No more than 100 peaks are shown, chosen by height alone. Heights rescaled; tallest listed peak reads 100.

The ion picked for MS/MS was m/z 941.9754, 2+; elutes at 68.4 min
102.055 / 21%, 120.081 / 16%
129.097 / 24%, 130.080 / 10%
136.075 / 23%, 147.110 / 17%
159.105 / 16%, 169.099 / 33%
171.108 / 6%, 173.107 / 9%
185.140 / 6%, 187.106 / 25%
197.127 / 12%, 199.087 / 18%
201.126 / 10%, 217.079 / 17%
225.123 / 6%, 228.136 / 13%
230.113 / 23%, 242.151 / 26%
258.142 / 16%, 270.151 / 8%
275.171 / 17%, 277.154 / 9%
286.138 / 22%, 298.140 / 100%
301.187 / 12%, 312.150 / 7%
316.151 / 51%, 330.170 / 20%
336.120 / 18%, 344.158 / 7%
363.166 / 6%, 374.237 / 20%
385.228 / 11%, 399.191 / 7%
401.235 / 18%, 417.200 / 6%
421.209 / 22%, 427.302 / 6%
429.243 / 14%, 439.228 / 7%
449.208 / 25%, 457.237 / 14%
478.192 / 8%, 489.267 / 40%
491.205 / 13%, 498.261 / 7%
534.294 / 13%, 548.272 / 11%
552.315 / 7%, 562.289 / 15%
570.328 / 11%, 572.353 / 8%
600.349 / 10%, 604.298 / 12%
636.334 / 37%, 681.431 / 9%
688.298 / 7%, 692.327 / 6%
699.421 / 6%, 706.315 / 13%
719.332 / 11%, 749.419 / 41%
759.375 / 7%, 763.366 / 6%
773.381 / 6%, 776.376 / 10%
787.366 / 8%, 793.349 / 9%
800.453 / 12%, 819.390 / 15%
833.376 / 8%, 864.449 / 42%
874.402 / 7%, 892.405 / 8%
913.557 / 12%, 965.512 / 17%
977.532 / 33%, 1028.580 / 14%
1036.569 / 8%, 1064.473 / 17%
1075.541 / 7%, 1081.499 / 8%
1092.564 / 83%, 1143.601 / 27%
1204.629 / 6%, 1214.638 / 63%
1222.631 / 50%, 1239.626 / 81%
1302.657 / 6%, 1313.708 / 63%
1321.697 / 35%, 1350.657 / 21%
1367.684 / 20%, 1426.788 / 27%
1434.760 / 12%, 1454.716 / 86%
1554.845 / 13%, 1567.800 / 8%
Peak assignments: imm(E) = 102.055; imm(F) = 120.081; b2-18 = 169.099; b2 = 187.106; int(IS) = 201.126; int(VQ) = 228.136; y2-17 = 258.142; y2 = 275.171; b3-18 = 298.140; b3 = 316.151; int(SQF) = 363.166; y3 = 374.237; int(SEIS) = 417.200; int(SQFD) = 478.192; y4 = 489.267; b5-18 = 498.261; y5 = 636.334; y6 = 749.419; b7-18 = 773.381; y7 = 864.449; y8 = 977.532; y9-17 = 1075.541; y9 = 1092.564; y10 = 1239.626; y11-17 = 1350.657; y11 = 1367.684; y12 = 1454.716; y13 = 1567.800
Match: VSEISQFDLDLFDVQK
P(correct): 0.99
PTMs: none; Theoretical neutral mass: 1881.9360 Da; Precursor error: +0.1 ppm; Matched intensity: 45%; Backbone bonds with an ion: 13 of 15; Precursor neutral mass: 1881.936 Da; Order taken from the database: V1-S2, Q15-K16
Probable second peptide in the scan: TAGVQIVADDLTVTNPLR (2+), giving b3 = 230.113; b6 = 570.328; y5 = 600.349; y9 = 1028.580; y10 = 1143.601; y11 = 1214.638; y12 = 1313.708; y13 = 1426.788; y14 = 1554.845

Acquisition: For digestion, trypsin was used.